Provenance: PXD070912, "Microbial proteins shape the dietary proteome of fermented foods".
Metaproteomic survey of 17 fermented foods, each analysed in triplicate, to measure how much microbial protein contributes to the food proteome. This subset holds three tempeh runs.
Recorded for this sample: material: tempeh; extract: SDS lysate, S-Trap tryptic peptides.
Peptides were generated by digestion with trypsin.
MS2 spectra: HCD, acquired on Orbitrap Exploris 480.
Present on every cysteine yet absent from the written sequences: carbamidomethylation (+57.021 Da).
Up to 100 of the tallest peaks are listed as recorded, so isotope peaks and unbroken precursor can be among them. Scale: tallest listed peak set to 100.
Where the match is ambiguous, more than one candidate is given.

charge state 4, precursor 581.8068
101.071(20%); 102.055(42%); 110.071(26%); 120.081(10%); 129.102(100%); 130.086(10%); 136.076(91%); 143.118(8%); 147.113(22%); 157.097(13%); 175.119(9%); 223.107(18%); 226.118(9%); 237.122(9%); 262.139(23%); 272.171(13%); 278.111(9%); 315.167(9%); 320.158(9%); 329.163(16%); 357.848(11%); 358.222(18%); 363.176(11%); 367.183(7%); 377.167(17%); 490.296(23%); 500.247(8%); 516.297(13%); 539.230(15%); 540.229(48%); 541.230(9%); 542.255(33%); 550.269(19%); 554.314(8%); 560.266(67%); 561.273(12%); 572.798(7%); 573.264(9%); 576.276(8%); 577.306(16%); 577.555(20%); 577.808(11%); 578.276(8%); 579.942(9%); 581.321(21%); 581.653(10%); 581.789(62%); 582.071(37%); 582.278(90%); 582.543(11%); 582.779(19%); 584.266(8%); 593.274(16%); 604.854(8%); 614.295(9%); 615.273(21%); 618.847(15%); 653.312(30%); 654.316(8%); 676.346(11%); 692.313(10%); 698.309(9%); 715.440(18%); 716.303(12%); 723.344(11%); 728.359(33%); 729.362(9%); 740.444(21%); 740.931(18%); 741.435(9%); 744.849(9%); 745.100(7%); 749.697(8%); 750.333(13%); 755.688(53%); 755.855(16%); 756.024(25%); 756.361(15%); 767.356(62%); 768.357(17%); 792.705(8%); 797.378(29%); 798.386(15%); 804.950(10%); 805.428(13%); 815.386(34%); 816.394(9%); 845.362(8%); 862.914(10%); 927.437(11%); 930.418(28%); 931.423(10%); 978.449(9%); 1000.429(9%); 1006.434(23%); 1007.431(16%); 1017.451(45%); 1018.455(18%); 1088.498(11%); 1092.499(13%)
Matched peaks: y1 (147.11) | y6 (715.44) | y6++ (358.22) | y7+++ (272.17) | y10++ (604.85) | y14++ (804.95) | b4 (500.25) | b5 (615.27) | b7 (845.36) | b13++ (755.86) | y1-H2O (129.10) | y1-NH3 (130.09) | b6-H2O (698.31) | parent-H2O++++ (577.31) | parent-NH3++++ (577.56) | imm(E) (102.06) | imm(H) (110.07) | parent-NH3++++ 13C (577.81) | b13++ 13C (756.36)
Candidates, best first:
1. RLDDDTESLAHEKVPTELKK, 0.99
Modifications: none
Mass error: -1.7 ppm
Share of listed intensity explained: 20%
Bond coverage: 8 of 19
Order not shown by the fragments: R1-D4, S8-A10, H11-K13, P15-K19